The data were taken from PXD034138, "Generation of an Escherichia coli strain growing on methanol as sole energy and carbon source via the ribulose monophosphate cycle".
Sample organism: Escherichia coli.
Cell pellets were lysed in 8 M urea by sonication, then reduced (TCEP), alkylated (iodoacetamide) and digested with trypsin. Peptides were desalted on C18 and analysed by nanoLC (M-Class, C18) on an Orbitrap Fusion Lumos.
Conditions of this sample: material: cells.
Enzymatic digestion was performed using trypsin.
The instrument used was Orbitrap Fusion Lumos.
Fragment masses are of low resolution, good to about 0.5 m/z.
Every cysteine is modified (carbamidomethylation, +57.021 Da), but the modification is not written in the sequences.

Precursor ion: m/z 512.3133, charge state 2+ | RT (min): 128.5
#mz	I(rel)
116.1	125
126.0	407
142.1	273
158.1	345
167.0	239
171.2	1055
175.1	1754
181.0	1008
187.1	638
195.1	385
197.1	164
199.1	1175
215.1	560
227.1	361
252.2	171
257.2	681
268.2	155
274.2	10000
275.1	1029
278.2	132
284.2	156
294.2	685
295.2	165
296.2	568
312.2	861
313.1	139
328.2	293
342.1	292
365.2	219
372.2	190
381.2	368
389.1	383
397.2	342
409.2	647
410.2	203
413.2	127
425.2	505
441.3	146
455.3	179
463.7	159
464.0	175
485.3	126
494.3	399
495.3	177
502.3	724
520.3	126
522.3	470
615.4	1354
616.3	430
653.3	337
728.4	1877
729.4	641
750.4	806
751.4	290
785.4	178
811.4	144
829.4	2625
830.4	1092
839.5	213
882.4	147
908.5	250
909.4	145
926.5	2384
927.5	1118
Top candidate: PPTLLLDVR, 0.99
PTMs: none
Theoretical neutral mass: 1022.6124 Da
Precursor mass error: -0.4 ppm
Share of listed intensity explained: 68%
Backbone bonds with an ion: 8 of 8
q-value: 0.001
Taxon: Escherichia coli
Termini: one end was not made by the enzyme
Fragment matches:
158.1,y1-17
167.0,a2
175.1,y1
195.1,b2
257.2,y2-17
274.2,y2
296.2,b3
389.1,y3
409.2,b4
410.2,b4 iso1
494.3,a5
502.3,y4
522.3,b5
615.4,y5
616.3,y5 iso1
728.4,y6
729.4,y6 iso1
750.4,b7
751.4,b7 iso1
829.4,y7
830.4,y7 iso1
908.5,y8-18
926.5,y8
927.5,y8 iso1